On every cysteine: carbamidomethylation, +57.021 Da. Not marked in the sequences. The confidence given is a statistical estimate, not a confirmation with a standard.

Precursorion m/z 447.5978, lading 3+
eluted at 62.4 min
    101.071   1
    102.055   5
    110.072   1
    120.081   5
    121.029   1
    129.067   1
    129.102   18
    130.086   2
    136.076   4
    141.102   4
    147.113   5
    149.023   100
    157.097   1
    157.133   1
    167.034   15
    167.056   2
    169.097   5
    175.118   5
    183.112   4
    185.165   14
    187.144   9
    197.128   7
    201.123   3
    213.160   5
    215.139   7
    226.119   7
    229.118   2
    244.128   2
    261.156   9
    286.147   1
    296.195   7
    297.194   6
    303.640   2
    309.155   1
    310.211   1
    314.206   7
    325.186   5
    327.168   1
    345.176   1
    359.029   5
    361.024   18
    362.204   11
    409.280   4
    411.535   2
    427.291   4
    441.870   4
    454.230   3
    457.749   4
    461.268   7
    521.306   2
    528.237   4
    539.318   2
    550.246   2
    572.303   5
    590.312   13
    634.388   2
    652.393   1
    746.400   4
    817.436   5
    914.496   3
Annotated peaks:
immonium E	102.055
y1-H2O	129.102
y1-NH3	130.086
y1	147.113
a2	185.165
b2	213.160
internal PAG	226.119
y2-NH3	244.128
y2	261.156
b3-H2O	296.195
b3	314.206
internal PAGV	325.186
y3-NH3	345.176
y3	362.204
b4-H2O	409.280
b4	427.291
internal PAGVE	454.230
y9++	457.749
y4	461.268
y5-H2O	572.303
y5	590.312
b7-H2O	634.388
b7	652.393
y7	746.400
y8	817.436
y9	914.496
Leading candidate: VITLPAGVEVTNK (confidence 99%)
Bond coverage: 11 of 12; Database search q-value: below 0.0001; Protein match: Large ribosomal subunit protein uL6 (rplF, Q8DS28); Residues: 8-20; Species: Streptococcus mutans; Order not shown by the fragments: V1-I2

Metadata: Sample: Streptococcus mutans serotype C. Experimental condition: material: cytoplasmic membrane; medium: Terleckyj defined medium; genotype: srtA deletion. The protein sample was treated with trypsin for digestion. Mass spectrometer: Q Exactive HF.